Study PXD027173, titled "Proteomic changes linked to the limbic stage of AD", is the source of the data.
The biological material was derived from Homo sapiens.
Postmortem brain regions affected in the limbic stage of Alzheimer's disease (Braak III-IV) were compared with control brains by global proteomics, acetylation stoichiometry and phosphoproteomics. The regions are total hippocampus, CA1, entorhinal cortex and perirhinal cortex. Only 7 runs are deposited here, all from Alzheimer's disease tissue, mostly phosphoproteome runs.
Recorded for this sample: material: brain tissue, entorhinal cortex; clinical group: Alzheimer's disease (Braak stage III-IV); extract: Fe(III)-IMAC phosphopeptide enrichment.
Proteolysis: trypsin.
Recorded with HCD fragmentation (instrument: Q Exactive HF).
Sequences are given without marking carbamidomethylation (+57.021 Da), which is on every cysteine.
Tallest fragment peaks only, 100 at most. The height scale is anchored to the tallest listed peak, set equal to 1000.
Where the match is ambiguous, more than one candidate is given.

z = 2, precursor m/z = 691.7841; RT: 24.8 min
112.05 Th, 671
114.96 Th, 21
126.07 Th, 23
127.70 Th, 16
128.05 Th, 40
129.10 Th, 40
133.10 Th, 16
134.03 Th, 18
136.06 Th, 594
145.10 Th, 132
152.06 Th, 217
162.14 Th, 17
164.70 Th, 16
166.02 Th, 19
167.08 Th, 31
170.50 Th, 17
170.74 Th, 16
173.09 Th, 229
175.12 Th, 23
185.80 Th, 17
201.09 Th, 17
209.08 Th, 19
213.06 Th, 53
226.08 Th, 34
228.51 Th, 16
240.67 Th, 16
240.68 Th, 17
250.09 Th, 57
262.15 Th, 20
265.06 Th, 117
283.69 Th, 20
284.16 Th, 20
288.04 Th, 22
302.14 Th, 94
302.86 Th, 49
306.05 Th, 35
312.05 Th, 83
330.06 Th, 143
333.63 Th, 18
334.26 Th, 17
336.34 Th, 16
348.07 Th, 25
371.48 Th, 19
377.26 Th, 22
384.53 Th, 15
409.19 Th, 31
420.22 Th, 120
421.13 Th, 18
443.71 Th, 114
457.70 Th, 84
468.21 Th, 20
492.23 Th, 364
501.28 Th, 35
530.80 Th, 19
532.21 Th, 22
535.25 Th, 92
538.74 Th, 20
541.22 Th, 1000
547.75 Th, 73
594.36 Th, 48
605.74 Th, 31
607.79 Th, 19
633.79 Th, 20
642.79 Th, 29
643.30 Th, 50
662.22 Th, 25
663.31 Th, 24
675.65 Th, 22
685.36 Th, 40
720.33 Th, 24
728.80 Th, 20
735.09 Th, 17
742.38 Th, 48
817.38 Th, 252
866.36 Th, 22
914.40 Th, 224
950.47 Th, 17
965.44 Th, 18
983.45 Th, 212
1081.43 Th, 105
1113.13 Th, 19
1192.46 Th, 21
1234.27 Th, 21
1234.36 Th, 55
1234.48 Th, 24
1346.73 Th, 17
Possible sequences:
1. TAEPS[Phospho]PGQDGTSR (high)
PTMs: phosphorylation on S5 | Elemental formula: C51H84N17O26P | Calculated mass: 1381.5511 Da | Error: +1.8 ppm | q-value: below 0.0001 | Protein match: PALM2-AKAP2 fusion protein (PALM2AKAP2, Q9Y2D5) | Protein positions: 151-163 | Protein's organism: Homo sapiens | Precursor neutral mass: 1381.554 Da
Matched peaks:
y1	175.12
y2	262.15
y4	420.22
y5	535.25
y6	663.31
y7	720.33
y8	817.38
y8^2+	409.19
y10	1081.43
y10^2+	541.22
y11^2+	605.74
b2	173.09
b3	302.14
y9-H3PO4^2+	443.71
y10-H3PO4	983.45
y10-H3PO4^2+	492.23
y10-H2O^2+	532.21
y11-H2O	1192.46
b5-H3PO4	468.21
a2	145.10
parent-H3PO4^2+	642.79
int(AE)	201.09
int(PS[Phospho])	265.06
int(PS[Phospho]PGQD)	662.22